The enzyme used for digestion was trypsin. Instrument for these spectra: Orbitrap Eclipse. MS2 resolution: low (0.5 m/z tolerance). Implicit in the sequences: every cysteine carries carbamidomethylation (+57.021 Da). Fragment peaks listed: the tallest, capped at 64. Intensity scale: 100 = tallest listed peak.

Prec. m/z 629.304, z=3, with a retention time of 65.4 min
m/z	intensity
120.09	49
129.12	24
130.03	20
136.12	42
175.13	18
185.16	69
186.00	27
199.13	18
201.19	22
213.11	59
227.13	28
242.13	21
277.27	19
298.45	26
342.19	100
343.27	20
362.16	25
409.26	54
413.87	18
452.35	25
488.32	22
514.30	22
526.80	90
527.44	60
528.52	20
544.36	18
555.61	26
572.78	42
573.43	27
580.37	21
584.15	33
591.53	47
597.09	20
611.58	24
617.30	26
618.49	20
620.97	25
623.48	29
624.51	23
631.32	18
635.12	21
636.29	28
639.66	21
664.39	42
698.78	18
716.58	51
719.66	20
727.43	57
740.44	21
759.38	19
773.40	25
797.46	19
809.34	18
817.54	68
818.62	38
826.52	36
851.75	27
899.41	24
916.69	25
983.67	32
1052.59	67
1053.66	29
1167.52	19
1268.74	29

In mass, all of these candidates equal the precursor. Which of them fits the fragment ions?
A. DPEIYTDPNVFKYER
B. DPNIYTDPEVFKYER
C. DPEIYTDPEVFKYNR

C

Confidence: confident, 99%
Peak identities: 342.19: b3 | 526.80: y8++ | 185.16: a2 | 1052.59: y8 | 213.11: b2 | 727.43: y5 | 716.58: y11++ | 120.09: immonium F | 136.12: immonium Y | 826.52: y6 | 584.15: y9++ | 623.48: precursor-H2O+++ | 1268.74: y10 | 1053.66: y8 M+1 | 452.35: y3 | 580.37: y4 | 635.12: y10++ | 1167.52: y9 | 175.13: y1 | 413.87: y6++